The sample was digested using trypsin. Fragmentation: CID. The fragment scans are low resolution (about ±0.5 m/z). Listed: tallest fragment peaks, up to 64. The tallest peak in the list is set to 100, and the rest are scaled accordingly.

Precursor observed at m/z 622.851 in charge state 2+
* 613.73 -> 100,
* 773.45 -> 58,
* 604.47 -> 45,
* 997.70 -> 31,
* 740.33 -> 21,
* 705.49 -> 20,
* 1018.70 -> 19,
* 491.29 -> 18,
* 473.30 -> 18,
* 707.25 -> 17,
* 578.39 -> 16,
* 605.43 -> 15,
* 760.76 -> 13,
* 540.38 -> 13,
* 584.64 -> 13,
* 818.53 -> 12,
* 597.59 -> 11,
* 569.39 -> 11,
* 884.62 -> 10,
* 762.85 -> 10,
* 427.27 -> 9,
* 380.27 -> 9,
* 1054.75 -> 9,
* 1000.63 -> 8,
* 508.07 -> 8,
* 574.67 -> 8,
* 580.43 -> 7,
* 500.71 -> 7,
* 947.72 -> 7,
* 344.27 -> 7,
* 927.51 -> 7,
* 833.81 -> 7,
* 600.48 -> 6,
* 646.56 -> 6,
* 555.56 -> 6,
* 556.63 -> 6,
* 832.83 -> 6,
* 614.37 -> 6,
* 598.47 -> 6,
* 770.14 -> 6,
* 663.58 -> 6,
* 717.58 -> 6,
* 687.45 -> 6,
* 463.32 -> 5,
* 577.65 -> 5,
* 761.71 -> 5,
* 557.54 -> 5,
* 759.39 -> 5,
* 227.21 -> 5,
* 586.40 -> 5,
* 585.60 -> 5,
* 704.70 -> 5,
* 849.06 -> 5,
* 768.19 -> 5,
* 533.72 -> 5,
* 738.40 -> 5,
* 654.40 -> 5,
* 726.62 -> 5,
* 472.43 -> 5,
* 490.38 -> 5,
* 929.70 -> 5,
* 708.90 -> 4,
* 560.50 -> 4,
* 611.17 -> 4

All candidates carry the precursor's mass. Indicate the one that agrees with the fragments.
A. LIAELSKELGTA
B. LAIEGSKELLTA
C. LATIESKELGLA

Answer: A

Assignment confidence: 90%
Labelled peaks: 227.21 b2, 427.27 b4, 472.43 y5-H2O, 473.30 y5-NH3, 490.38 y5, 540.38 b5, 578.39 b11++, 600.48 y6-H2O, 613.73 p-H2O++, 687.45 y7-H2O, 705.49 y7, 818.53 y8, 884.62 b8, 947.72 y9, 997.70 b9, 1000.63 y10-H2O, 1018.70 y10, 1054.75 b10